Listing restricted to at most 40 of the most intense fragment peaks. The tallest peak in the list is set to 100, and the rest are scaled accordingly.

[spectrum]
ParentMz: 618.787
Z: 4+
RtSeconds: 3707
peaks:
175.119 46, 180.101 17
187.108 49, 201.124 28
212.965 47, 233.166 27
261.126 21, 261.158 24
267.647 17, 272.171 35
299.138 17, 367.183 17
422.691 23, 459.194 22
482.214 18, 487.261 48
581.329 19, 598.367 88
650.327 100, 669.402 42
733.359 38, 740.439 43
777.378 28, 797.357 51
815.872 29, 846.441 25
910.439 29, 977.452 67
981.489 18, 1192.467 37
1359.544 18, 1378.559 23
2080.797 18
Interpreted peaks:
ion	m/z
y1	175.119
y2	272.171
y4	487.261
y5	650.327
y6	797.357
y7	910.439
y8	981.489
b2	187.108
b13	1378.559
y6-CH4SO	733.359
y7-CH4SO	846.441
y14-H2O++	777.378
Sequence: SVGQYDNHGSFGELALM[+15.9949]YNTPR - good
Mods: oxidation on M17
Formula: C107H158N30O36S
Calculated mass: 2471.1176 Da
Share of listed intensity explained: 43%
Backbone bonds with an ion: 9 of 21
Residues the ladder does not order: S1-V2, G3-E13, N19-T20

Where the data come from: The sample material stems from Bos taurus. The sample: strain: German Holstein; material: kidney cortex and medulla; medium: total mixed ration, 15% crude protein. Cleavage enzyme: trypsin. Acquisition instrument: Q Exactive HF.